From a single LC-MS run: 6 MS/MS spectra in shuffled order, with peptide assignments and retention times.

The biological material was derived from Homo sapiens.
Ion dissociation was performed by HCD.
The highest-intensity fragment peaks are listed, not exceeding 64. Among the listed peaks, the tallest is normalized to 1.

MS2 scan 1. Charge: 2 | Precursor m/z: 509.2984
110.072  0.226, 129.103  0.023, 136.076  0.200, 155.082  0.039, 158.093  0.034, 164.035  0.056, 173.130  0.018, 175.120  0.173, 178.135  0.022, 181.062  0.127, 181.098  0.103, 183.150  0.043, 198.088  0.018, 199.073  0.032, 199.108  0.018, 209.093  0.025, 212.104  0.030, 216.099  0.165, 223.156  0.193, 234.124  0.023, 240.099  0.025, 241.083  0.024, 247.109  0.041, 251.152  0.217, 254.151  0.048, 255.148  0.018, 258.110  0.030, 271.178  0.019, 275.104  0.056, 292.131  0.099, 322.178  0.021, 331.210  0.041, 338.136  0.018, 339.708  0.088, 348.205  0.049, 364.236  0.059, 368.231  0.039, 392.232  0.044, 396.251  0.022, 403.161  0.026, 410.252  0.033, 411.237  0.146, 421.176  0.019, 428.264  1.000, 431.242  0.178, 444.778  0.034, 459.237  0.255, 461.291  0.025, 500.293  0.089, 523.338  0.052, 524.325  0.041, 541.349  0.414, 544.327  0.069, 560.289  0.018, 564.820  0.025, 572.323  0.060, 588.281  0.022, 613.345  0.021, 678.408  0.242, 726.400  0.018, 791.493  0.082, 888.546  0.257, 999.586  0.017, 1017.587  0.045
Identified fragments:
175.120: y1 +R
331.210: y3 +GV
428.264: y4 +P
541.349: y5 +L
271.178: y5^2
678.408: y6 +H
339.708: y6^2
791.493: y7 +L
396.251: y7^2
888.546: y8 +P
444.778: y8^2
158.093: y1-NH3
410.252: y4-H2O
411.237: y4-NH3
524.325: y5-NH3
209.093: b2-H2O
322.178: b3-H2O
459.237: b4-H2O
572.323: b5-H2O
726.400: b7-H2O
199.108: a2
500.293: parent-H2O^2
1017.587: parent
155.082: internal-PG
223.156: internal-LH-CO
251.152: internal-LH
254.151: internal-PGV
348.205: internal-PLH
364.236: internal-LHL
461.291: internal-PLHL
110.072: Imm-H
Top candidate: EPLHLPGVR
Assignment confidence: secure
Recorded at 42.8 min

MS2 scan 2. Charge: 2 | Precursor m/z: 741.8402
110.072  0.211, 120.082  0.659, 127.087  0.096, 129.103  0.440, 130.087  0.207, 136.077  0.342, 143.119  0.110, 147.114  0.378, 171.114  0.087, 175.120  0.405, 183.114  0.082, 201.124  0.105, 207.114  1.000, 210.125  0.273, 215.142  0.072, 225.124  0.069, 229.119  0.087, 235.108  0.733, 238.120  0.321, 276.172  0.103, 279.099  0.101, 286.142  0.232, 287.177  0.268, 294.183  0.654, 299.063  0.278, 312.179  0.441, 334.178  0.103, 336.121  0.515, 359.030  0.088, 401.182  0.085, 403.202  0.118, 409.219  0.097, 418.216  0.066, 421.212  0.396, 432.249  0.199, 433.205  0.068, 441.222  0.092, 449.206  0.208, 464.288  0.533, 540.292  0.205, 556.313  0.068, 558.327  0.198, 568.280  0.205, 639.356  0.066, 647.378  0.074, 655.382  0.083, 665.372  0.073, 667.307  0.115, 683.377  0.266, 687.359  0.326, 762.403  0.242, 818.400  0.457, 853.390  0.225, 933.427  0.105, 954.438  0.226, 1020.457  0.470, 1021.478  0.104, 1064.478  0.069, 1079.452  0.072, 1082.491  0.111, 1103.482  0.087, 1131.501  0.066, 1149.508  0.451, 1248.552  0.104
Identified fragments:
175.120: y1 +R
312.179: y2 +H
441.222: y3 +E
540.292: y4 +V
687.359: y5 +F
818.400: y6 +M
933.427: y7 +D
1020.457: y8 +S
1149.508: y9 +E
235.108: b2 +SF
334.178: b3 +V
1131.501: y9-H2O
207.114: a2
110.072: Imm-H
120.082: Imm-F
Top candidate: SFVESDMFVEHR
Assignment confidence: secure
Recorded at 42.8 min

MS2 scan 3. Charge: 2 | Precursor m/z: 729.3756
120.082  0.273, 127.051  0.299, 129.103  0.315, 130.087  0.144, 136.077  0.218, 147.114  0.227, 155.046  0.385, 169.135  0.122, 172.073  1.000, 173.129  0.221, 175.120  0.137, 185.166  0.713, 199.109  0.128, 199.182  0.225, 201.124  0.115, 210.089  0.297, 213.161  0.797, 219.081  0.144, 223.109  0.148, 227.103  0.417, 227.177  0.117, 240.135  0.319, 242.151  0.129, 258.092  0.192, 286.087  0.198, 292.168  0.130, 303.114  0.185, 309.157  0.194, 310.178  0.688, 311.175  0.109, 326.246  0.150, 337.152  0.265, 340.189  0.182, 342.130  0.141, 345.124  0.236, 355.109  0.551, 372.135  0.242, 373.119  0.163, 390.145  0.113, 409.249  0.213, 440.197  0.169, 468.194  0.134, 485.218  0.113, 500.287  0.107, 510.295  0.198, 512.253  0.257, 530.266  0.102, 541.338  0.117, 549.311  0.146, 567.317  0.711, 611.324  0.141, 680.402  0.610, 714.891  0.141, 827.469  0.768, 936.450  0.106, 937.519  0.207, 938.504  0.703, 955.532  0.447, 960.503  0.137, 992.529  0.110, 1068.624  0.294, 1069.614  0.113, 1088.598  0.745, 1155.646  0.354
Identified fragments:
147.114: y1 +K
310.178: y2 +Y
409.249: y3 +V
510.295: y4 +T
567.317: y5 +G
680.402: y6 +L
827.469: y7 +F
955.532: y8 +Q
1068.624: y9 +I
1155.646: y10 +S
172.073: b2 +GN
303.114: b3 +M
390.145: b4 +S
129.103: y1-H2O
130.087: y1-NH3
292.168: y2-H2O
549.311: y5-H2O
937.519: y8-H2O
938.504: y8-NH3
155.046: b2-NH3
286.087: b3-NH3
372.135: b4-H2O
373.119: b4-NH3
485.218: b5-H2O
173.129: internal-SI-CO
201.124: internal-SI
219.081: internal-MS
242.151: internal-IQ
120.082: Imm-F
136.077: Imm-Y
Top candidate: GNMSIQFLGTVYK
Assignment confidence: probable
Recorded at 51.3 min

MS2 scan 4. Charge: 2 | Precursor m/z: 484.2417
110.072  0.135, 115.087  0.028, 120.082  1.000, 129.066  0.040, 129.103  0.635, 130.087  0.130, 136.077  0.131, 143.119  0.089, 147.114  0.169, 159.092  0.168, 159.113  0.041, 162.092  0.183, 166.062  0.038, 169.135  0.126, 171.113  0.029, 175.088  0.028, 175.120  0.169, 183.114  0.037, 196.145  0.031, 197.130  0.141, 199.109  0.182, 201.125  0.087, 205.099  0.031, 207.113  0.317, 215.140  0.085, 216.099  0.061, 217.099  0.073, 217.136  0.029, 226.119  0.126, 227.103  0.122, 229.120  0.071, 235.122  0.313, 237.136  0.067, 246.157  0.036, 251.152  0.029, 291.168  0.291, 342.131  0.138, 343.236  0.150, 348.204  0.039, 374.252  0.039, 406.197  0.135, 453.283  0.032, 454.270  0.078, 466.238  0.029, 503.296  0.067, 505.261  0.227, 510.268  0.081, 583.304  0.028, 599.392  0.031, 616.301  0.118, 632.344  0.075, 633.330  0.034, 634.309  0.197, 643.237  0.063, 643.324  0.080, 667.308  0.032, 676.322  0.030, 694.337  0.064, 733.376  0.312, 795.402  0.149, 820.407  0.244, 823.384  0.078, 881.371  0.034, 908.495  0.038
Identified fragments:
147.114: y1 +K
291.168: y3 +GS
406.197: y4 +D
505.261: y5 +V
634.309: y6 +E
733.376: y7 +V
820.407: y8 +S
129.103: y1-H2O
130.087: y1-NH3
616.301: y6-H2O
217.099: b2-H2O
207.113: a2
201.125: internal-VE-CO
229.120: internal-VE
120.082: Imm-F
Top candidate: FSVEVDGSK
Assignment confidence: secure
Recorded at 40.5 min

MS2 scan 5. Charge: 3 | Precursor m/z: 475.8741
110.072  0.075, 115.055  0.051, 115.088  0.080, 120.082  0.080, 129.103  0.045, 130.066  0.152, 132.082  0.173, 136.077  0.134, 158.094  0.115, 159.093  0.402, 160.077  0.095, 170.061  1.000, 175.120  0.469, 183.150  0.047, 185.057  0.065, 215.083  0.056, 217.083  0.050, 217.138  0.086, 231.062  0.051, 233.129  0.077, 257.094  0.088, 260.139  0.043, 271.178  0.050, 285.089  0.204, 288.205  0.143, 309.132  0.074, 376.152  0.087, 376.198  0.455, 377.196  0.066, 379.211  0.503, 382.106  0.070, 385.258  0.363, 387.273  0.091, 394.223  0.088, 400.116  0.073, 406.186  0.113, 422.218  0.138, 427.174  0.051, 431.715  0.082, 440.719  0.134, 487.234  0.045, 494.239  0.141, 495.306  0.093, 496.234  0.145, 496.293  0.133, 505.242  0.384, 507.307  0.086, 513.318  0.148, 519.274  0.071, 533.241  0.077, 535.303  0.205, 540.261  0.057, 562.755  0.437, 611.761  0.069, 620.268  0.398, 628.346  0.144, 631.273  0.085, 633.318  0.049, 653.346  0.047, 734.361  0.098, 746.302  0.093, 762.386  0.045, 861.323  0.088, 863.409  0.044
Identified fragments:
175.120: y1 +R
379.211: y3 +GF
494.239: y4 +D
376.198: y6^2 +TR
440.719: y7^2 +E
505.242: y8^2 +E
562.755: y9^2 +D
620.268: y10^2 +D
158.094: y1-NH3
633.318: y5-NH3
734.361: y6-NH3
863.409: y7-NH3
431.715: y7-H2O^2
496.234: y8-H2O^2
611.761: y10-NH3^2
231.062: internal-DD
120.082: Imm-F
159.093: Imm-W
Top candidate: WDDEETRDGFR
Assignment confidence: secure
Recorded at 38.4 min

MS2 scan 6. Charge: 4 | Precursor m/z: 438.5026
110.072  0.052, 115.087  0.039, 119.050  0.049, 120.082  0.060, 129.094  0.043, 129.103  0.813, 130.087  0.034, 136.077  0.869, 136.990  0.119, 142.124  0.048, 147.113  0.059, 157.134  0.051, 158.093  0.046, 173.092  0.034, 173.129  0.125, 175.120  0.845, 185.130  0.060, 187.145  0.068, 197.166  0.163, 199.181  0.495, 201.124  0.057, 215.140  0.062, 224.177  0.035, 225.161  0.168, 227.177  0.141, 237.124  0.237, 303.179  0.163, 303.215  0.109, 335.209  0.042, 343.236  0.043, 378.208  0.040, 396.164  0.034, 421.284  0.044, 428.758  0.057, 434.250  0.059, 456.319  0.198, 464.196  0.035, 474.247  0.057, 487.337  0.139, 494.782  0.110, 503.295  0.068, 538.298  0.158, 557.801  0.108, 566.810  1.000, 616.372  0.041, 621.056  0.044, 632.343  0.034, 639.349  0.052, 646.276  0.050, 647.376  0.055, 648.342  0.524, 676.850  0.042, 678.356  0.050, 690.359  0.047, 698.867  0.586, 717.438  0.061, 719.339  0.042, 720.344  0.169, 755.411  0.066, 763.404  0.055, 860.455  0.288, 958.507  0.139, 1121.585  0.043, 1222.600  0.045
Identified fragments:
175.120: y1 +R
303.215: y2 +K
487.337: y4 +AL
494.782: y8^2
538.298: y9^2 +S
566.810: y10^2 +G
378.208: y10^3
648.342: y11^2 +Y
698.867: y12^2 +T
755.411: y13^2 +I
456.319: b4
158.093: y1-NH3
428.758: y7-NH3^2
557.801: y10-H2O^2
690.359: y12-NH3^2
224.177: b2-H2O
225.161: b2-NH3
860.455: b8-H2O
434.250: parent-NH3^4
157.134: internal-AL-CO
185.130: internal-AL
187.145: internal-IT-CO
199.181: internal-LI-CO
215.140: internal-IT
227.177: internal-LI
136.077: Imm-Y
Top candidate: KLITYGSDRTEALKR
Assignment confidence: secure
Recorded at 29.0 min